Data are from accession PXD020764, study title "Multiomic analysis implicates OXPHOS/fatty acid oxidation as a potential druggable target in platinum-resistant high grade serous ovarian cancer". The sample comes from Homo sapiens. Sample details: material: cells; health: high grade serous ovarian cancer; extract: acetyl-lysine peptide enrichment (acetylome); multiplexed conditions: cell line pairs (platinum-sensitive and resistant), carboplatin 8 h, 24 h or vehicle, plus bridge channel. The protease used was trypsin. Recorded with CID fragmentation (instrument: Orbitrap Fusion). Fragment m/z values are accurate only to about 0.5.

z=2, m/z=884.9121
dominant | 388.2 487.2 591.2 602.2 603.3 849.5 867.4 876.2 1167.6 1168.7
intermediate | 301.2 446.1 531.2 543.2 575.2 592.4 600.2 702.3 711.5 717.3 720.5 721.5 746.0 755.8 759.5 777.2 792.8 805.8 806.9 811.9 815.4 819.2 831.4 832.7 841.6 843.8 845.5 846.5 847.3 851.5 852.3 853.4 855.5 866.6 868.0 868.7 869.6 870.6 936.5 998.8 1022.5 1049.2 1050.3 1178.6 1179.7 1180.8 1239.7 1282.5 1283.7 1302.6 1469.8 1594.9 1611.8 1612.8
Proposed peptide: [+229.1629]-ASVDSGSSEEQGGSSR, probability 99%
Mods: a TMT 6/10/11-plex tag on the N-terminus
Calculated monoisotopic mass: 1767.8074 Da
Matched intensity: 40%
Bond coverage: 8 of 15
Protein match: Polymeric immunoglobulin receptor (PIGR, P01833)
Protein positions: 623-638
Protein's organism: Homo sapiens
Residues the ladder does not order: S5-S7, Q11-R16
Matched peaks: 301.2 [b1]; 388.2 [b2]; 446.1 [y5-NH3]; 487.2 [b3]; 591.2 [y6]; 602.2 [b4]; 603.3 [b4 13C]; 702.3 [y7-H2O]; 720.5 [y7]; 721.5 [y7 13C]; 815.4 [b7-H2O]; 831.4 [y8-H2O]; 849.5 [y8]; 876.2 [p-H2O++]; 936.5 [y9]; 1167.6 [y12]; 1178.6 [b10]; 1282.5 [y13]